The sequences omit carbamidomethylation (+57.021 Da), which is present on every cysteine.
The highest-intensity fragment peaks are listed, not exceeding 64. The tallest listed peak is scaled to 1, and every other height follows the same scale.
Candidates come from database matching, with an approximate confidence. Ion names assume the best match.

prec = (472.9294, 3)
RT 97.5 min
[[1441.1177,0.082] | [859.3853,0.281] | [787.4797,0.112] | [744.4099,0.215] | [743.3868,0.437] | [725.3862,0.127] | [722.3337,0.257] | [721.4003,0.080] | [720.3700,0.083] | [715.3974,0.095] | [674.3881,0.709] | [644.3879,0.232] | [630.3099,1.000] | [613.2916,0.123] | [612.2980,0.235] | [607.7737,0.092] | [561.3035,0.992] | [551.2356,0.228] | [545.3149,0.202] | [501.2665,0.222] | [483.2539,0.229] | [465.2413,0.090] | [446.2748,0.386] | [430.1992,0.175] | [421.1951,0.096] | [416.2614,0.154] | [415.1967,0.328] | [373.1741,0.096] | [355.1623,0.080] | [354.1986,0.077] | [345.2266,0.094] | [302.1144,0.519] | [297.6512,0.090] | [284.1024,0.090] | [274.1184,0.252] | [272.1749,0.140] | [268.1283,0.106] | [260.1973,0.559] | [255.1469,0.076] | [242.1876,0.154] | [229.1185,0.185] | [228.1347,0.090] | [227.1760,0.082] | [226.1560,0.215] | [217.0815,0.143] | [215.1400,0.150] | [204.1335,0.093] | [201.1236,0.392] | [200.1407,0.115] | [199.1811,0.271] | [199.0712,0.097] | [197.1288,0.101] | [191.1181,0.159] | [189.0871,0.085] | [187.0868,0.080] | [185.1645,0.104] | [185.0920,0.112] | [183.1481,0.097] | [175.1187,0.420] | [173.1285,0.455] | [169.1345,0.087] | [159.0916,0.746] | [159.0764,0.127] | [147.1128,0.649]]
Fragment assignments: y1 +K (147.1128), y2 +L (260.1973), y3 +W (446.2748), y4 +D (561.3035), y5 +I (674.3881), b2 +KP (226.1560), b5 +STS (501.2665), b6 +E (630.3099), b7 +L (743.3868), y2-H2O (242.1876), b5-H2O (483.2539), b6-H2O (612.2980), b7-H2O (725.3862), a7 (715.3974), int PS (185.0920), int ST (189.0871), int SE-H2O (199.0712), int LI-CO (199.1811), int ID-CO (201.1236), int SE (217.0815), int LI (227.1760), int ID (229.1185), int DW-CO (274.1184), int DW (302.1144), int PSTS (373.1741), int IDW (415.1967), imm(W) (159.0916)
Leading candidate: KPSTSELIDWLK [secure, 99%]
Modified residues: none; Chemical formula: C65H105N15O20; Calculated monoisotopic mass: 1415.7660 Da; Bond coverage: 8 of 11; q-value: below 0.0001; Organism: Cupriavidus metallidurans; Neutral mass: 1415.766 Da; Order not shown by the fragments: K1-P2, S3-S5

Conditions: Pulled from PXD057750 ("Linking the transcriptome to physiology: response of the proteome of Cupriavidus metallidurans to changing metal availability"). The biological material was derived from Cupriavidus metallidurans CH34. Sample conditions: medium: Tris-buffered mineral salt medium with sodium gluconate. Enzyme: trypsin. Mass spectrometer Orbitrap Exploris 480, fragmentation HCD.